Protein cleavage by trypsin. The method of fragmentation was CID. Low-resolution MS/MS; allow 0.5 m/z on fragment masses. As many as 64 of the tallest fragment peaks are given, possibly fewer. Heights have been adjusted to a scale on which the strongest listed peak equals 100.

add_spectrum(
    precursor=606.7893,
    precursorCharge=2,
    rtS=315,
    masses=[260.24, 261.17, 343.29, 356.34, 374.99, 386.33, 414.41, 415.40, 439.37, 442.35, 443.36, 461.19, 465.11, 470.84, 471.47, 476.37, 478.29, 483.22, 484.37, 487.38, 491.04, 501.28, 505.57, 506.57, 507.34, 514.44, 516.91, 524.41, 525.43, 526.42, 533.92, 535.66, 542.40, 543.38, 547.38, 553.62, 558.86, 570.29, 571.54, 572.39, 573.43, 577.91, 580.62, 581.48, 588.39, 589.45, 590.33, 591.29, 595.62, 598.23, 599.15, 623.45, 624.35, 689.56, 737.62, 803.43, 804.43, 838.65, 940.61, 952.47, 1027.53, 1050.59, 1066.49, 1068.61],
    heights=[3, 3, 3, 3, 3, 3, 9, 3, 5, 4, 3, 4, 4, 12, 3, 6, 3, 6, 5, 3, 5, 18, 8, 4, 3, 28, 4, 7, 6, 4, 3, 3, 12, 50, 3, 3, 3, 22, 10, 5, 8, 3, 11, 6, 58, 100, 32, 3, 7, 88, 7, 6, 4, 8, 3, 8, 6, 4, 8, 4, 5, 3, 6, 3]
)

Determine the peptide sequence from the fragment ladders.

Neutral mass 1211.564 Da (precursor m/z 606.7893, 2+).

y ions read from the C-terminal end; the starting point is water plus a proton (19.018):
y2 261.17: +242.15 = maybe E + L/I, or K/Q + N; order not shown
y4 476.37: +215.20 = maybe K/Q + S, or N + T; order not shown
y6 689.56: +213.19 = maybe G + R, or N + V; order not shown
y7 803.43: +113.87 = N
y8 940.61: +137.18 = H
y9 1027.53: +86.92 = S
From the last y ion to the whole peptide (MH+): 185.04 = maybe A + N, or G + K/Q; order not shown

Series: b; read from: N-terminus; start: a proton (1.007):
b 524.41: +523.40 = an unread stretch
b 623.45: +99.04 = V
b 737.62: +114.17 = N
b 838.65: +101.03 = T
b 952.47: +113.82 = N
b 1066.49: +114.02 = N
Final b -> MH+ less water: 128.07 = K/Q

Reading, N- to C-terminus: <gap 185.04>SHNVNTNN(K/Q) (unresolved stretches are given as masses).

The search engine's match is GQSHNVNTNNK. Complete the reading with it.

185.04 = GQ (calculated 185.080)
The whole peptide comes to 1211.564 Da, against 1211.564 measured.

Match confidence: near certain, 99%
Explained peaks:
y2 261.17
y8^2+ 470.84
y4 476.37
y9-H2O^2+ 505.57
y9^2+ 514.44
b5 524.41
y5-NH3 573.43
precursor-H2O^2+ 598.23
b6 623.45
y6 689.56
b7 737.62
y7 803.43
b8 838.65
y8 940.61
b9 952.47
y9 1027.53
b10 1066.49